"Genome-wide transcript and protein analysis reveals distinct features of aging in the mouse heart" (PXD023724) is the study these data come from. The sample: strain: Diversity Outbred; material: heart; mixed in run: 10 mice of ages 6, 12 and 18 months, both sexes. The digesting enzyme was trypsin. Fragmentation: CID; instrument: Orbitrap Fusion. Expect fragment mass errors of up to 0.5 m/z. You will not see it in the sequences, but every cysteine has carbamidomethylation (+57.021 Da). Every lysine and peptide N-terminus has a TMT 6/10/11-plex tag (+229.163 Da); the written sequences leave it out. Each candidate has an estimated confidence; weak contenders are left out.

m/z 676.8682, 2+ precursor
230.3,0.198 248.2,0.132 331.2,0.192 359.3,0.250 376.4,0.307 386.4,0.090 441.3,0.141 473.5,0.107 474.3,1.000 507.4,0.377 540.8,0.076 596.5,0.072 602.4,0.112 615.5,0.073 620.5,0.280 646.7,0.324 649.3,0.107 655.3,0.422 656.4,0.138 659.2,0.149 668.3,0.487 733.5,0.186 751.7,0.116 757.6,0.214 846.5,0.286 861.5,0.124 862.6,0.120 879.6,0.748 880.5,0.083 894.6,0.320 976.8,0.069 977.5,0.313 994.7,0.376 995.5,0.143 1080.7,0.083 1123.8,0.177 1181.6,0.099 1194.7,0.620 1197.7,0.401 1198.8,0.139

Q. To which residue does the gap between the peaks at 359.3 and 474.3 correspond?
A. For a gap of 115.0, the match is aspartate (D), with residue mass 115.0.

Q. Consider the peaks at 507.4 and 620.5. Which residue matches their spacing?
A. The difference is 113.1, which corresponds to leucine or isoleucine (L/I), residue mass 113.1.

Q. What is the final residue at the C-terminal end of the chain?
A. That is lysine (K).

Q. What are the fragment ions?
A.
376.4,y1+
507.4,y2+
620.5,y3+
751.7,y4+
879.6,y5+
994.7,y6+
359.3,b1+
474.3,b2+
602.4,b3+
733.5,b4+
846.5,b5+
977.5,b6+
976.8,y6-H2O+
331.2,a1+
668.3,p-H2O++
880.5,y5+ M+1
995.5,y6+ M+1

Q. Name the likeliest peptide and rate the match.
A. {"EDQMLMK": 0.99}